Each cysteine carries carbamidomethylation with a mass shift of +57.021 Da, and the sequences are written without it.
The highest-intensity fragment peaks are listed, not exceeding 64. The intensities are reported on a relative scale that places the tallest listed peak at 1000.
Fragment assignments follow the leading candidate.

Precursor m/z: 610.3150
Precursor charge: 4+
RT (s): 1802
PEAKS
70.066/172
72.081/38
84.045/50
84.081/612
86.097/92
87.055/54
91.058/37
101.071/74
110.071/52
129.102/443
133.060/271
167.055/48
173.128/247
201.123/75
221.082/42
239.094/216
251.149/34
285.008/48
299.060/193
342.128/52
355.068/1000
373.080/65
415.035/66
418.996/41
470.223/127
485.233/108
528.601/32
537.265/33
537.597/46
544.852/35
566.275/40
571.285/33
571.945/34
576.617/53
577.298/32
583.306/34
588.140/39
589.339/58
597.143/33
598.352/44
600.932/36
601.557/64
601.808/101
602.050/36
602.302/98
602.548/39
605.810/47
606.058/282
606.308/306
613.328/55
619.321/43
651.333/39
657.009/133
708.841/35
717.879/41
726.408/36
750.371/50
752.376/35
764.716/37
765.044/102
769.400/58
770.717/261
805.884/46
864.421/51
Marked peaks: 84.081 imm(K-NH3) | 606.308 precursor-NH3⁴⁺ M+1 | 606.058 precursor-NH3⁴⁺ | 133.060 y1 | 770.717 y20³⁺ | 70.066 imm(P) | 657.009 y17³⁺ | 470.223 b4 | 485.233 y5 | 86.097 imm(L/I) | 101.071 imm(Q) | 769.400 b20³⁺ | 613.328 y6 | 87.055 imm(N) | 576.617 y15³⁺ | 342.128 PED internal | 864.421 y15²⁺ | 84.045 imm(E-H2O) | 605.810 precursor-H2O⁴⁺ | 619.321 y16³⁺ | 566.275 b5-NH3 | 726.408 y7 | 583.306 b5 | 528.601 b13³⁺
Best candidate: KPEDIKKEEKDQDELKPGPTN
Assignment confidence: 0.90
Elemental formula: C104H172N28O39 | Monoisotopic mass: 2437.2336 Da | Explained intensity: 45% | Observed mass: 2437.231 Da

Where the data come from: The sample material stems from Homo sapiens. Recorded for this sample: strain: U2OS; material: cells; extract: nuclear fraction; method: SILAC labelling, Q Exactive. Spectra were acquired by HCD fragmentation.